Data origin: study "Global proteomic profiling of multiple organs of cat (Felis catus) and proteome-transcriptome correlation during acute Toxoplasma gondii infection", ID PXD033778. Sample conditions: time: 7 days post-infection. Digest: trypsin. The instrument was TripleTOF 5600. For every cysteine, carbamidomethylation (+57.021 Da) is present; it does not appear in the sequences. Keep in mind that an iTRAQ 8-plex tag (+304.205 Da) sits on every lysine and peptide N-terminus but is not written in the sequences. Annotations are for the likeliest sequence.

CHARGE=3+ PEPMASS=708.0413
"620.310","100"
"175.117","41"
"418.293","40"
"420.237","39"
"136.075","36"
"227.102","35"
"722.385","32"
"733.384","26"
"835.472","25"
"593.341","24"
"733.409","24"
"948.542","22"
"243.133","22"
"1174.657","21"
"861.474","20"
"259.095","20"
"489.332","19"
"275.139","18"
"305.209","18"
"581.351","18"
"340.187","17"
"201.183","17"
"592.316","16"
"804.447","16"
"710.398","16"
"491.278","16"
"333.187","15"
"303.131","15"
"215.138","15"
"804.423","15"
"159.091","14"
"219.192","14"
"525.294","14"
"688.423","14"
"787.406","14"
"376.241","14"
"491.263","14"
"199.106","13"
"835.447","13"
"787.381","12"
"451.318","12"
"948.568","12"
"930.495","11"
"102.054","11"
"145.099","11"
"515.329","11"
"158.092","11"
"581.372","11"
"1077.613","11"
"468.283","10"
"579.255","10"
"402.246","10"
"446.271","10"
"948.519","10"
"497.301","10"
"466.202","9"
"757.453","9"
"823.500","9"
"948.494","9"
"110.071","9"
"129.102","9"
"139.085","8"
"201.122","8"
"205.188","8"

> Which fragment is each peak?
y1 (175.117), y3 (333.187), y4 (446.271), y5 (593.341), y6 (722.385), y7 (835.472), y8 (948.542), y9 (1077.613), y10 (1174.657), b1 (420.237), b2 (491.278), b3 (620.310), b4 (733.409), b5 (804.447), b6 (861.474), b7 (948.494), y1-NH3 (158.092), b7-H2O (930.495), a3 (592.316), PE-CO internal (199.106), EL-CO internal (215.138), PE internal (227.102), EL internal (243.133), PEL internal (340.187), immonium E (102.054)

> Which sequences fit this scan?
DAELAGSPELLEFLGTR (0.99)

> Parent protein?
PX domain-containing protein (HS1BP3, A0ABI7X2Y6), residues 122 to 138.